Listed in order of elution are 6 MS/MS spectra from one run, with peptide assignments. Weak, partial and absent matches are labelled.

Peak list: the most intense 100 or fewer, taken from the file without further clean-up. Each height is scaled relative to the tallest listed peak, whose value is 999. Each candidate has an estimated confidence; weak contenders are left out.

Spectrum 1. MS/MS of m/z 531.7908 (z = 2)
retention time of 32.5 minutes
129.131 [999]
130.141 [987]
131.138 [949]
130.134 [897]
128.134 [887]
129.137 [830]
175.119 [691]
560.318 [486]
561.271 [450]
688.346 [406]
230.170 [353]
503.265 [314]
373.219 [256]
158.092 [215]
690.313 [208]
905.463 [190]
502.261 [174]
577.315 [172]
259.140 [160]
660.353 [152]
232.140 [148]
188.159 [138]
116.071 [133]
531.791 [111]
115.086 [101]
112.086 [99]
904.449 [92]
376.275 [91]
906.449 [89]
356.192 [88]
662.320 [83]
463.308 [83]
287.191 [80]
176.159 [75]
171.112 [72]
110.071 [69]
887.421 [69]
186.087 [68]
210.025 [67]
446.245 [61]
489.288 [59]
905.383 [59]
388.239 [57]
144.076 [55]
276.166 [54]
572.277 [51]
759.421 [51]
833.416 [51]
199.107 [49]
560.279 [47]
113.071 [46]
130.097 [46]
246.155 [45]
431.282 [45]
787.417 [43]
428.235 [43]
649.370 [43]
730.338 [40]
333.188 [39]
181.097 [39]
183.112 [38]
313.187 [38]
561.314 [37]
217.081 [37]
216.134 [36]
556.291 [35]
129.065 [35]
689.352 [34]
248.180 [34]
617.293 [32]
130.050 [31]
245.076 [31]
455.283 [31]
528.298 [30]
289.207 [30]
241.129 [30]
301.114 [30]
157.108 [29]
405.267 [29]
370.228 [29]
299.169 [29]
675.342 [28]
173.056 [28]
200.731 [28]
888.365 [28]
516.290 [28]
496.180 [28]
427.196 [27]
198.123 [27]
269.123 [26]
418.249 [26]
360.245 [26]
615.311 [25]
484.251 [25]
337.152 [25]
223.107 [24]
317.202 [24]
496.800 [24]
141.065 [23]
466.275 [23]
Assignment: [+229.1629]-GTN[+0.9840]GQVTR
Reliability: 99%
Theoretical neutral mass: 1061.5668 Da; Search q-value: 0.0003
Peaks accounted for: 175.119 is y_1, 276.166 is y_2, 560.318 is y_5, 675.342 is y_6, 287.191 is b_1, 388.239 is b_2, 503.265 is b_3, 688.346 is b_5, 787.417 is b_6, 157.108 is y_1-H2O, 158.092 is y_1-NH3, 259.140 is y_2-NH3, 370.228 is b_2-H2O, 360.245 is a_2, 660.353 is a_5, 759.421 is a_6, 531.791 is prec²⁺, 301.114 is int(N[+0.9840]GQ), 112.086 is imm. R-NH3, 230.170 is intact tag, 128.134 is tag reporter, 129.131 is tag reporter, 129.137 is tag reporter, 130.134 is tag reporter, 130.141 is tag reporter, 131.138 is tag reporter, 689.352 is b_5+i

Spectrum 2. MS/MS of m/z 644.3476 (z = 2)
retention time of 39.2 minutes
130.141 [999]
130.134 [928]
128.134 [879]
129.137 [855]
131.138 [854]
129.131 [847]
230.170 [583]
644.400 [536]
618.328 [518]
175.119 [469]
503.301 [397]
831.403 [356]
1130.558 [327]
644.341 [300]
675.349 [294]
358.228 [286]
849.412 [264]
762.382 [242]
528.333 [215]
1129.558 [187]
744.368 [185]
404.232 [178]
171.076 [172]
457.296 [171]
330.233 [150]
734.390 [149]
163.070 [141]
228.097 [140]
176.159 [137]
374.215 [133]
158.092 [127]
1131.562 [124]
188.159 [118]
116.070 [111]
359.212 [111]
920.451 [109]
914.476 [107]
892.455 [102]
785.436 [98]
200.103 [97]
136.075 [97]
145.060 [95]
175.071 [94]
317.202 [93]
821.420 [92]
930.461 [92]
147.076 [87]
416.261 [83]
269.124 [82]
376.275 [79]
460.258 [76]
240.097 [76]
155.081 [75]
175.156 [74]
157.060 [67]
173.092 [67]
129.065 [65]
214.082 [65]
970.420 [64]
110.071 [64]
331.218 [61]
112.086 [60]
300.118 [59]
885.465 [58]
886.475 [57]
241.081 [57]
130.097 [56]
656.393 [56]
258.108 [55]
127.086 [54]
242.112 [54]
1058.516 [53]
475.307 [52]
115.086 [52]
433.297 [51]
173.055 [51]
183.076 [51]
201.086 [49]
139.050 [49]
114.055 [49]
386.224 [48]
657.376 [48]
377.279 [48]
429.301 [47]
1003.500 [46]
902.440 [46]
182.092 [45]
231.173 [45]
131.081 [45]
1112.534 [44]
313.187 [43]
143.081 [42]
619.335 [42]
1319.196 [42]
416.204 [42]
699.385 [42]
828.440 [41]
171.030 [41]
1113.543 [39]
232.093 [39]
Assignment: [+229.1629]-QVAQQ[+0.9840]EAQR
Reliability: 65%
Other candidates: [+229.1629]-QVAQ[+0.9840]QEAQR - 30%
Peaks accounted for (top candidate): 175.119 is y_1, 374.215 is y_3, 416.204 is y_7²⁺, 930.461 is y_8, 358.228 is b_1, 457.296 is b_2, 528.333 is b_3, 656.393 is b_4, 785.436 is b_5, 914.476 is b_6, 158.092 is y_1-NH3, 330.233 is a_1, 429.301 is a_2, 886.475 is a_6, 644.341 is prec²⁺, 112.086 is imm. R-NH3, 230.170 is intact tag, 128.134 is tag reporter, 129.131 is tag reporter, 129.137 is tag reporter, 130.134 is tag reporter, 130.141 is tag reporter, 131.138 is tag reporter, 231.173 is intact tag+i

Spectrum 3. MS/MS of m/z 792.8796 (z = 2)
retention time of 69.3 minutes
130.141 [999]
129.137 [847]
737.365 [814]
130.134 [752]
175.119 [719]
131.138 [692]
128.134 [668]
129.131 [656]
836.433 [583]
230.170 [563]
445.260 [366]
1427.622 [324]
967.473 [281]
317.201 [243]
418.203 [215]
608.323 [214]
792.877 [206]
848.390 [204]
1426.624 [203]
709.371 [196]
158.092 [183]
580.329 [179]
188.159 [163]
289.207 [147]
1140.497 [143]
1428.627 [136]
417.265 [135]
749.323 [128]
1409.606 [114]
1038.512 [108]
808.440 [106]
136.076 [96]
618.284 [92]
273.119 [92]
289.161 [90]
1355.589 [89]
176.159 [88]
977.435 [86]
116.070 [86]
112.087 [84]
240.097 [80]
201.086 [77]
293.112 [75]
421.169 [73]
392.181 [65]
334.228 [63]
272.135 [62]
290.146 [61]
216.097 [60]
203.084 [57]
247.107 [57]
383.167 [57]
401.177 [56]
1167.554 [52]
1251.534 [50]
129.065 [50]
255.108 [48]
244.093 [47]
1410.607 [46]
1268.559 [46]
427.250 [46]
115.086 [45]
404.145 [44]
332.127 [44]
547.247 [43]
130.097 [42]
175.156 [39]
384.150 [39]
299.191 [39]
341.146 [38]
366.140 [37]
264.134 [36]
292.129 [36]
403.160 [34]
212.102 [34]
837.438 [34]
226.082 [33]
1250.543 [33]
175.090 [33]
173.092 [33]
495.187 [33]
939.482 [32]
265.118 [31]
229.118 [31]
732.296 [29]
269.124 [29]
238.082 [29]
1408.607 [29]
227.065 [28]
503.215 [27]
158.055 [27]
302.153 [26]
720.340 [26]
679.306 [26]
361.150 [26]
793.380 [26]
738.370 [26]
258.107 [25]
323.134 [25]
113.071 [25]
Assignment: [+229.1629]-SQYEVMAEQN[+0.9840]R
Reliability: 85%
Other candidates: [+229.1629]-SQYEVMAEQ[+0.9840]NR - 10%
Theoretical neutral mass: 1583.7453 Da
Peaks accounted for (top candidate): 175.119 is y_1, 290.146 is y_2, 418.203 is y_3, 547.247 is y_4, 618.284 is y_5, 749.323 is y_6, 848.390 is y_7, 977.435 is y_8, 1140.497 is y_9, 1268.559 is y_10, 317.201 is b_1, 445.260 is b_2, 608.323 is b_3, 737.365 is b_4, 836.433 is b_5, 967.473 is b_6, 1038.512 is b_7, 1167.554 is b_8, 158.092 is y_1-NH3, 272.135 is y_2-H2O, 273.119 is y_2-NH3, 401.177 is y_3-NH3, 732.296 is y_6-NH3, 1250.543 is y_10-H2O, 1251.534 is y_10-NH3, 427.250 is b_2-H2O, 720.340 is b_4-NH3, 289.207 is a_1, 417.265 is a_2, 580.329 is a_3, 709.371 is a_4, 808.440 is a_5, 939.482 is a_6, 792.877 is prec²⁺, 173.092 is int(AE-CO), 175.090 is int(MA-CO), 201.086 is int(AE), 203.084 is int(MA), 216.097 is int(QN[+0.9840]-CO), 229.118 is int(EV), 240.097 is int(EQ-H2O), 244.093 is int(QN[+0.9840]), 258.107 is int(EQ), 264.134 is int(QY-CO), 265.118 is int(YE-CO), 292.129 is int(QY), 293.112 is int(YE), 302.153 is int(VMA), 332.127 is int(MAE), 392.181 is int(YEV), 403.160 is int(QYE-H2O), 421.169 is int(QYE), 112.087 is imm. R-NH3, 136.076 is imm. Y, 230.170 is intact tag, 128.134 is tag reporter, 129.131 is tag reporter, 129.137 is tag reporter, 130.134 is tag reporter, 130.141 is tag reporter, 131.138 is tag reporter, 738.370 is b_4+i, 793.380 is prec²⁺+i, 837.438 is b_5+i

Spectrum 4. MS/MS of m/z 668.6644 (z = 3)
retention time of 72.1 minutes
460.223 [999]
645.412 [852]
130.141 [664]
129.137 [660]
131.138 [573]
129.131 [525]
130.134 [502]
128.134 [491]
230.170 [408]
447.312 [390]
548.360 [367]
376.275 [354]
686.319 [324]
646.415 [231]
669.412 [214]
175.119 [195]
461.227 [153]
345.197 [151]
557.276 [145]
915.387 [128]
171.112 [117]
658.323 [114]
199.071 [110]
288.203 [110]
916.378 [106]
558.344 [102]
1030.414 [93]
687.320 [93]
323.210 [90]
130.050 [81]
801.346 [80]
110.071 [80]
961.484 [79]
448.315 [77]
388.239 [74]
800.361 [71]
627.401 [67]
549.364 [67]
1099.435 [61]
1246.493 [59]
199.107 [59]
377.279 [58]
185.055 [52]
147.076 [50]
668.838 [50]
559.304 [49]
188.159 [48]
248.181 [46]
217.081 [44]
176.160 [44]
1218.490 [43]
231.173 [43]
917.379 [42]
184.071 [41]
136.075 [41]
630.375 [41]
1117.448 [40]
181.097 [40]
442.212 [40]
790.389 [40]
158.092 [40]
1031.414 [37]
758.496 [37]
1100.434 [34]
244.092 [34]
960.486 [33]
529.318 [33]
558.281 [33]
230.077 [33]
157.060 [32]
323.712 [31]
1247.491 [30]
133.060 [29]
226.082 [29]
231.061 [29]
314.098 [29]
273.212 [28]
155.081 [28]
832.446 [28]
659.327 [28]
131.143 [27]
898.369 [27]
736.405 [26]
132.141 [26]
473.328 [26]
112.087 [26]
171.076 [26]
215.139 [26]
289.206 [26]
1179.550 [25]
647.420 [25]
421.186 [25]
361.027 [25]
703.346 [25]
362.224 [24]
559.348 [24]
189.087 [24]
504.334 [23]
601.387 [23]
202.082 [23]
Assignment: [+229.1629]-DDPENDN[+0.9840]SELPTAK[+229.1629]
Reliability: 85%
Other candidates: [+229.1629]-DDPEN[+0.9840]DNSELPTAK[+229.1629] - 10%
Theoretical neutral mass: 2002.9737 Da
Peaks accounted for (top candidate): 376.275 is y_1, 447.312 is y_2, 548.360 is y_3, 645.412 is y_4, 323.210 is y_4²⁺, 758.496 is y_5, 345.197 is b_1, 460.223 is b_2, 557.276 is b_3, 686.319 is b_4, 800.361 is b_5, 915.387 is b_6, 1030.414 is b_7, 1117.448 is b_8, 1246.493 is b_9, 627.401 is y_4-H2O, 442.212 is b_2-H2O, 898.369 is b_6-NH3, 1099.435 is b_8-H2O, 658.323 is a_4, 1218.490 is a_9, 171.112 is int(PT-CO), 181.097 is int(PT-H2O), 189.087 is int(SE-CO), 199.071 is int(SE-H2O), 199.107 is int(PT), 202.082 is int(ND-CO), 217.081 is int(SE), 226.082 is int(EN-H2O), 230.077 is int(ND), 231.061 is int(DN[+0.9840]), 244.092 is int(EN), 230.170 is intact tag, 128.134 is tag reporter, 129.131 is tag reporter, 129.137 is tag reporter, 130.134 is tag reporter, 130.141 is tag reporter, 131.138 is tag reporter, 131.143 is tag reporter, 132.141 is tag reporter+i, 231.173 is intact tag+i, 323.712 is y_4²⁺+i, 377.279 is y_1+i, 448.315 is y_2+i, 461.227 is b_2+i, 549.364 is y_3+i, 558.281 is b_3+i, 646.415 is y_4+i, 647.420 is y_4+2i, 659.327 is a_4+i, 687.320 is b_4+i, 1031.414 is b_7+i, 1100.434 is b_8-H2O+i, 1247.491 is b_9+i

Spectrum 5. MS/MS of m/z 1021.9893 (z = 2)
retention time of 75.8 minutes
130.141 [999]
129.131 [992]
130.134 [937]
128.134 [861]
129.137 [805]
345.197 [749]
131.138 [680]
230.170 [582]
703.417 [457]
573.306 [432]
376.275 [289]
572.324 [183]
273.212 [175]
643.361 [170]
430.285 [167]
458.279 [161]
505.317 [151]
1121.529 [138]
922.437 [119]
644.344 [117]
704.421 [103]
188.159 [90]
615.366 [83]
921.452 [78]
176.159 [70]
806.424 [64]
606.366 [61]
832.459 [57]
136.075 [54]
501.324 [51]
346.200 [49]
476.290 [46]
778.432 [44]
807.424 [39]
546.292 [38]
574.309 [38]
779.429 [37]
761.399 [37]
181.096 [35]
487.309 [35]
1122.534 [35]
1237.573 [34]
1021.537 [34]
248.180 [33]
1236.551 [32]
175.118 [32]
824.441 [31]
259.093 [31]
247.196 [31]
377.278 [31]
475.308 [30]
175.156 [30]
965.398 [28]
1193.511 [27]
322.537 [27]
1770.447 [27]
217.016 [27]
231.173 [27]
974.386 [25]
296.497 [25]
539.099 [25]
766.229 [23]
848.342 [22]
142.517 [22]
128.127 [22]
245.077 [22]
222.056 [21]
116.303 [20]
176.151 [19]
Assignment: [+229.1629]-DINAYN[+0.9840]C[+57.0215]EEPTEK[+229.1629] picked at isotope +1
Reliability: 70%
Other candidates: [+229.1629]-DIN[+0.9840]AYN[+0.9840]C[+57.0215]EEPTEK[+229.1629] - 20%
Peaks accounted for (top candidate): 376.275 is y_1, 505.317 is y_2, 606.366 is y_3, 703.417 is y_4, 832.459 is y_5, 1121.529 is y_7, 1236.551 is y_8, 345.197 is b_1, 458.279 is b_2, 572.324 is b_3, 643.361 is b_4, 806.424 is b_5, 921.452 is b_6, 487.309 is y_2-H2O, 430.285 is a_2, 615.366 is a_4, 778.432 is a_5, 259.093 is int(EE), 136.075 is imm. Y, 230.170 is intact tag, 128.127 is tag reporter, 128.134 is tag reporter, 129.131 is tag reporter, 129.137 is tag reporter, 130.134 is tag reporter, 130.141 is tag reporter, 131.138 is tag reporter, 231.173 is intact tag+i, 346.200 is b_1+i, 377.278 is y_1+i, 704.421 is y_4+i, 779.429 is a_5+i, 807.424 is b_5+i, 1122.534 is y_7+i

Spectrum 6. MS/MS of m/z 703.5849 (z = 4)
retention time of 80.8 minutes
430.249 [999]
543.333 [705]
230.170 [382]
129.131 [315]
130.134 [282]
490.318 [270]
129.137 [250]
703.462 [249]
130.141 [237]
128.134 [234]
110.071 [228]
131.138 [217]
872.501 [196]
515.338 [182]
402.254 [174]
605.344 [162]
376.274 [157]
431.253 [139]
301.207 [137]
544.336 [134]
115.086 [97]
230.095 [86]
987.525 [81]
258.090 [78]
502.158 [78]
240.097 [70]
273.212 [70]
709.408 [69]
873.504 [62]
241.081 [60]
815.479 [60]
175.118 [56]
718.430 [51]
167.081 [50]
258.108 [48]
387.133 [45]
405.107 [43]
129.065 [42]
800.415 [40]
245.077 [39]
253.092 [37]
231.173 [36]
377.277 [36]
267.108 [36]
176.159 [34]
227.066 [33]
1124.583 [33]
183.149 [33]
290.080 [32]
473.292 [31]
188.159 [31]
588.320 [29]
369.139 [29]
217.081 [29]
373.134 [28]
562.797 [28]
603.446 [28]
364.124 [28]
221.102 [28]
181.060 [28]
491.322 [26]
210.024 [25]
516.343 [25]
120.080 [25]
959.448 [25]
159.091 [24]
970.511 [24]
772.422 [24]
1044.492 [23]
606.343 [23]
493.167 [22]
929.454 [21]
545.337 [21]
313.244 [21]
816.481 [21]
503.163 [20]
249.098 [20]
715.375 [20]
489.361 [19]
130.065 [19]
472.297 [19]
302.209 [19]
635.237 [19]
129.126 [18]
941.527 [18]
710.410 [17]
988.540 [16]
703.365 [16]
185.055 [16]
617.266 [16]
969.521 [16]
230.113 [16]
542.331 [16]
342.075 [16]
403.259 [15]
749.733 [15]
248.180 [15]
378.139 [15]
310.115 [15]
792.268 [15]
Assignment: [+229.1629]-AEIPC[+57.0215]EDEQEQEHN[+0.9840]GPLDNK[+229.1629]
Reliability: 90%
Theoretical neutral mass: 2810.3071 Da
Peaks accounted for: 376.274 is y_1, 490.318 is y_2, 605.344 is y_3, 718.430 is y_4, 815.479 is y_5, 872.501 is y_6, 987.525 is y_7, 1124.583 is y_8, 562.797 is y_8²⁺, 301.207 is b_1, 430.249 is b_2, 543.333 is b_3, 800.415 is b_5, 929.454 is b_6, 1044.492 is b_7, 473.292 is y_2-NH3, 588.320 is y_3-NH3, 969.521 is y_7-H2O, 273.212 is a_1, 402.254 is a_2, 515.338 is a_3, 772.422 is a_5, 217.081 is int(ED-CO), 227.066 is int(ED-H2O), 230.095 is int(PC[+57.0215]-CO), 230.113 is int(EQ-CO), 240.097 is int(EQ-H2O), 245.077 is int(ED), 249.098 is int(EH-H2O), 253.092 is int(HN[+0.9840]), 258.090 is int(PC[+57.0215]), 258.108 is int(EQ), 267.108 is int(EH), 290.080 is int(C[+57.0215]E), 310.115 is int(HN[+0.9840]G), 373.134 is int(DEQ), 387.133 is int(PC[+57.0215]E), 405.107 is int(C[+57.0215]ED), 502.158 is int(PC[+57.0215]ED), 110.071 is imm. H, 230.170 is intact tag, 128.134 is tag reporter, 129.126 is tag reporter, 129.131 is tag reporter, 129.137 is tag reporter, 130.134 is tag reporter, 130.141 is tag reporter, 131.138 is tag reporter, 231.173 is intact tag+i, 302.209 is b_1+i, 377.277 is y_1+i, 403.259 is a_2+i, 431.253 is b_2+i, 491.322 is y_2+i, 503.163 is int(PC[+57.0215]ED)+i, 516.343 is a_3+i, 544.336 is b_3+i, 545.337 is b_3+2i, 606.343 is y_3+i, 816.481 is y_5+i, 873.504 is y_6+i

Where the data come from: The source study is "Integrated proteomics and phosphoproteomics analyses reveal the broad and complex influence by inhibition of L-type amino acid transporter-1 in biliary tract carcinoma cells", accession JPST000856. Species of origin: Homo sapiens. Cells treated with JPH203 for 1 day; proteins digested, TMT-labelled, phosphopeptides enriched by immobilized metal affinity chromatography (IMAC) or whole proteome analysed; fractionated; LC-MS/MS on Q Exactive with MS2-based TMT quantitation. Conditions of this sample: strain: KKU-213; material: biliary tract cancer cells; extract: whole proteome. Digestion protease: trypsin. Instrument used: Q Exactive.